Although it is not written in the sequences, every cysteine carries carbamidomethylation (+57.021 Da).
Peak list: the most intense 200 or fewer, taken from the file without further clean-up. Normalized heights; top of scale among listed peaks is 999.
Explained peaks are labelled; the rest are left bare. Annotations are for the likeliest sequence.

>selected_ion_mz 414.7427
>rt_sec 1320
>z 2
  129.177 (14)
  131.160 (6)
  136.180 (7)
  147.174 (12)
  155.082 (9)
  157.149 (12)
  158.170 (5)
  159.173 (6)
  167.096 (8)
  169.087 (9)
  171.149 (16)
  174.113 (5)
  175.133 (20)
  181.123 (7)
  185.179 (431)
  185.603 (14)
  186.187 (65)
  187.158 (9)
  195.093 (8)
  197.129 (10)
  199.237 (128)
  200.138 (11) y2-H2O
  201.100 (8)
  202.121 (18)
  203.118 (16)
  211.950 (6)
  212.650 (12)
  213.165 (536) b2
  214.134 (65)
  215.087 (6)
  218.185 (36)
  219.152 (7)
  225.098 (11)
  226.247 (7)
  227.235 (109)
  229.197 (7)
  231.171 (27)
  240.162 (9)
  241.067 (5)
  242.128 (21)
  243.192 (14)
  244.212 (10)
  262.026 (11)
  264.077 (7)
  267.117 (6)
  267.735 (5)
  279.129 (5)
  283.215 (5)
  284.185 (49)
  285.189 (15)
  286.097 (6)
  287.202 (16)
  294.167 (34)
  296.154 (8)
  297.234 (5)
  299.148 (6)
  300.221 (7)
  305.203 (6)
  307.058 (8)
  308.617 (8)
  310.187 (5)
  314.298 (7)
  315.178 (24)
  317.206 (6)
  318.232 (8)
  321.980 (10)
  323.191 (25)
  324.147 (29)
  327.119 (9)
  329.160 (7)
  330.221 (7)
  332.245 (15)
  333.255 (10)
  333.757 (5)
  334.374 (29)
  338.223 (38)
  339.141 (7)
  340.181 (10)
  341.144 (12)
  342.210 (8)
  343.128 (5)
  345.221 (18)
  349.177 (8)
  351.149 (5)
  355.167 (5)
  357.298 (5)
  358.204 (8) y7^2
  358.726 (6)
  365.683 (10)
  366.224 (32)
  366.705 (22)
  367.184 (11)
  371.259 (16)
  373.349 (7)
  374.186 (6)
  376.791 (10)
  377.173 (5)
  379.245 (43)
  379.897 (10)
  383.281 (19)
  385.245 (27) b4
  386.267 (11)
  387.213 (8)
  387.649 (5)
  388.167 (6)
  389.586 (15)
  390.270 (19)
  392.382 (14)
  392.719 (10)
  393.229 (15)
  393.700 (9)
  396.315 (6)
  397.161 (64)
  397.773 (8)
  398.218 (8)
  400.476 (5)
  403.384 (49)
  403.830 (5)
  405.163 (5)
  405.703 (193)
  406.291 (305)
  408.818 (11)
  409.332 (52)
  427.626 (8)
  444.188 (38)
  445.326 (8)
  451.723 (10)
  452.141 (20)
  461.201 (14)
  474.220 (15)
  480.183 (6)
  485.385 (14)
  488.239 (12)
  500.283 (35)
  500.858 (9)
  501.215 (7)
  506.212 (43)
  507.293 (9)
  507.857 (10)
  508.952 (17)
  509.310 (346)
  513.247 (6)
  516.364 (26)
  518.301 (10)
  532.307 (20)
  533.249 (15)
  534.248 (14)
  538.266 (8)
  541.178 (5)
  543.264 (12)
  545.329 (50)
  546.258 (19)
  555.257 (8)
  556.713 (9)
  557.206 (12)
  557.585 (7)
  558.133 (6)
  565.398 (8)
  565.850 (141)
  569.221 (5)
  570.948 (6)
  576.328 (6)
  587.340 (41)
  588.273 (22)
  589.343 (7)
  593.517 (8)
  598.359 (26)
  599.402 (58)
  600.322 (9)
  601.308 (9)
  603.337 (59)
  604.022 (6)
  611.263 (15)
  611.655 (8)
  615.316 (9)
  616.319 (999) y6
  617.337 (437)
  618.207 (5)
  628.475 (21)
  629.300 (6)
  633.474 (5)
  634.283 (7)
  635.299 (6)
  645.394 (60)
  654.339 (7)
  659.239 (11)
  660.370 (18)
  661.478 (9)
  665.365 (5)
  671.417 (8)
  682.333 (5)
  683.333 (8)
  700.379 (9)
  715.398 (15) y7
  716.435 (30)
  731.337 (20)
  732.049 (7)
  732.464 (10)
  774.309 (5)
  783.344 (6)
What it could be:
  LVATPEAK - 0.90
Mods: none | Molecular formula: C37H65N9O12 | Theoretical neutral mass: 827.4753 Da | Explained intensity: 25% | Bonds covered: 3 of 7 | Protein match: Dihydrolipoamide acetyltransferase component of pyruvate dehydrogenase complex (AB1Y20_011740, A0AB34II98) | Order taken from the database: A3-T4, P5-K8

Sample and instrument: Biological source: Prymnesium parvum. The protein sample was treated with trypsin for digestion. The fragmentation method was CID, and the measurements were made on Orbitrap Fusion.